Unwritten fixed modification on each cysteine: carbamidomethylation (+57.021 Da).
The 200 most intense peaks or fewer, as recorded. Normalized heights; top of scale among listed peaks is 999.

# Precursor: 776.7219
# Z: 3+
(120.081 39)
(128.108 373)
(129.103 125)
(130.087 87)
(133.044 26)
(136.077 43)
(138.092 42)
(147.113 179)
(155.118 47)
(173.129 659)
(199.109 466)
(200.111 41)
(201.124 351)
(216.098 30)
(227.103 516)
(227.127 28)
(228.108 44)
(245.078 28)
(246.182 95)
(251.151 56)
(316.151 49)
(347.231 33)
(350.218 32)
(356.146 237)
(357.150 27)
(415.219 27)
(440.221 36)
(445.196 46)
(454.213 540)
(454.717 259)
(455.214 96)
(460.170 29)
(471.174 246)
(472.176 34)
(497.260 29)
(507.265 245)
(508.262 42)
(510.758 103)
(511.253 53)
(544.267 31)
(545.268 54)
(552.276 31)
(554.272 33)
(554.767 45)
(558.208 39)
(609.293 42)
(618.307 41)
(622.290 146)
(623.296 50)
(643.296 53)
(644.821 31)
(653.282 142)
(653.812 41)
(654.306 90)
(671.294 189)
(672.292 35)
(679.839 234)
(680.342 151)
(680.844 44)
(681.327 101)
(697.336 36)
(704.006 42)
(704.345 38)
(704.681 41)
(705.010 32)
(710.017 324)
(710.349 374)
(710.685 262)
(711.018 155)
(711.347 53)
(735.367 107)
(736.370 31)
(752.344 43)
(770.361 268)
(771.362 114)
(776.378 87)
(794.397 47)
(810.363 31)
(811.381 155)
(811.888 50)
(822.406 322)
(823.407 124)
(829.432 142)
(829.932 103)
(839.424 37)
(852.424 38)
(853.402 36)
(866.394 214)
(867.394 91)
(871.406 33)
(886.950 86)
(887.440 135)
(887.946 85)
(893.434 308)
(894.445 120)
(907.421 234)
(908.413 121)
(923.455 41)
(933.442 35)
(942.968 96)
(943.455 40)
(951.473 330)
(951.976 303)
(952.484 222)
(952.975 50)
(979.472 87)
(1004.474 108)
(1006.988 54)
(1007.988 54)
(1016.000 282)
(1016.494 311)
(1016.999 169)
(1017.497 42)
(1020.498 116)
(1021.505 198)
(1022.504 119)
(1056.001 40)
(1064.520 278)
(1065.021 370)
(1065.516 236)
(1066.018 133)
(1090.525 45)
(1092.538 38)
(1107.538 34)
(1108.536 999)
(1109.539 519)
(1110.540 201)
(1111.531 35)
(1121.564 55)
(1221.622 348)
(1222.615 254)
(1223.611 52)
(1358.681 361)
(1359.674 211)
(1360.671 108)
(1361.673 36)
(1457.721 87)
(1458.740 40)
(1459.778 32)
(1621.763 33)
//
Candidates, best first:
  VTPEEDSLVHISQASLDCTVK (99%)
Modifications: only the fixed ones
Molecular formula: C98H162N26O37S
Monoisotopic mass: 2327.1315 Da
Precursor mass error: +5.3 ppm
Backbone bonds with an ion: 18 of 20
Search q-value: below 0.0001
Precursor neutral mass: 2327.144 Da
Order taken from the database: V1-T2, S7-L8
Fragment annotation:
mz,ion
1108.536,y10
173.129,a2
1109.539,y10 isotope
227.103,int(PE)
199.109,int(TP)
710.349,y19+++ isotope
1065.021,y19++ isotope
1358.681,y12
201.124,b2
1221.622,y11
951.473,y17++
710.017,y19+++
822.406,y7
1016.494,y18++ isotope
893.434,y8
951.976,y17++ isotope
1016.000,y18++
1064.520,y19++
710.685,y19+++ 2nd isotope
1222.615,y11 isotope
471.174,int(PEED)
507.265,y4
356.146,int(PEE)
1065.516,y19++ 2nd isotope
679.839,y12++
952.484,y17++ 2nd isotope
1359.674,y12 isotope
1110.540,y10 2nd isotope
1021.505,y9
671.294,b6
147.113,y1
1016.999,y18++ 2nd isotope
711.018,y19+++ 3rd isotope
680.342,y12++ isotope
622.290,y5
653.282,b6-H2O
829.432,y15++
1066.018,y19++ 3rd isotope
129.103,y1-H2O
823.407,y7 isotope
894.445,y8 isotope
1022.504,y9 isotope
1004.474,y9-NH3
1360.671,y12 2nd isotope
735.367,y6
829.932,y15++ isotope
942.968,y17-NH3++
246.182,y2
130.087,y1-NH3
886.950,y16++
251.151,int(HI)
1006.988,y18-H2O++
545.268,b10-H2O++
643.296,a6
511.253,y9++
1223.611,y11 2nd isotope
623.296,y5 isotope
316.151,int(DSL)
445.196,int(EDSL)
1090.525,y10-H2O
554.767,y10++
680.844,y12++ 2nd isotope
228.108,int(PE) isotope
1017.497,y18++ 3rd isotope
200.111,int(TP) isotope
1056.001,y19-NH3++
558.208,int(PEEDS)
853.402,b8-H2O
1361.673,y12 3rd isotope
672.292,b6 isotope
1107.538,b10
472.176,int(PEED) isotope
347.231,y3
871.406,b8
554.272,b10++
350.218,int(LVH)
736.370,y6 isotope
216.098,int(SQ)
245.078,int(ED)
415.219,int(DSLV)
357.150,int(PEE) isotope
133.044,imm(C(cam))

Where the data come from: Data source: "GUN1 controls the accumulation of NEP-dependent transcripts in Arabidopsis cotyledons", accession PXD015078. Biological source: Arabidopsis thaliana. Sample conditions: strain: Col-0; genotype: wild type; material: seedlings (cotyledons); treatment: none (no lincomycin); time: 6 days after sowing; extract: soluble protein fraction. Proteins were digested with trypsin. Data acquired on Q Exactive.